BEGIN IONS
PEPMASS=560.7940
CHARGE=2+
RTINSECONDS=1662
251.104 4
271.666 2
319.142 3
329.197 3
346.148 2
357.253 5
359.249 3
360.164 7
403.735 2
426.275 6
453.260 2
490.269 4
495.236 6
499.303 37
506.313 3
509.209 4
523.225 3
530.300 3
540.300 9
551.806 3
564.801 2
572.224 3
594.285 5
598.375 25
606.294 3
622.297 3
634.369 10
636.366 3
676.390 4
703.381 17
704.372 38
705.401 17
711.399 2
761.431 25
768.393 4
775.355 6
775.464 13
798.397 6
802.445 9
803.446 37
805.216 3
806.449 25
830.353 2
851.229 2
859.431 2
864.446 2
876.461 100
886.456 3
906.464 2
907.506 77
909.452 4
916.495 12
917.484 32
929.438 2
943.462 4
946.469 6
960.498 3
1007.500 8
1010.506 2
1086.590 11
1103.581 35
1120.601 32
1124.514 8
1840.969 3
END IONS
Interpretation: LMDYVGLGPR (secure)
Precursor error: -1.1 ppm; Explained intensity: 31%; Bonds covered: 7 of 9; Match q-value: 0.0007; Protein match: Vesicle-fusing ATPase (AM587_10010995, W2G0Z2); Residues whose order the peaks leave open: G6-L7, G8-P9
Peak assignments: y3 = 329.197 | b3 = 360.164 | y5 = 499.303 | internal-MDYV = 509.209 | b4 = 523.225 | y6 = 598.375 | b5 = 622.297 | y7 = 761.431 | y8-NH3 = 859.431 | y8 = 876.461 | b9 = 946.469 | y9 = 1007.500

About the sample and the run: Species: Phytophthora nicotianae. The study asks which membrane proteins of Phytophthora parasitica zoospores could mediate environmental sensing, and whether they are polarized between flagella and cell body. Flagella and cell bodies were separated by vortexing, enriched for membrane proteins, gel-fractionated into bands and analysed by label-free LC-MS/MS in four biological replicates per fraction. Recorded for this sample: material: zoospore flagella membrane fraction; time: zoospore stage; medium: V8 liquid medium, then 2% water agar for 7 days, zoospores released in water; extract: membrane-enriched (Mem-PER), SDS-PAGE gel band in-gel tryptic digest. Digestion protease: trypsin. MS used: timsTOF Pro.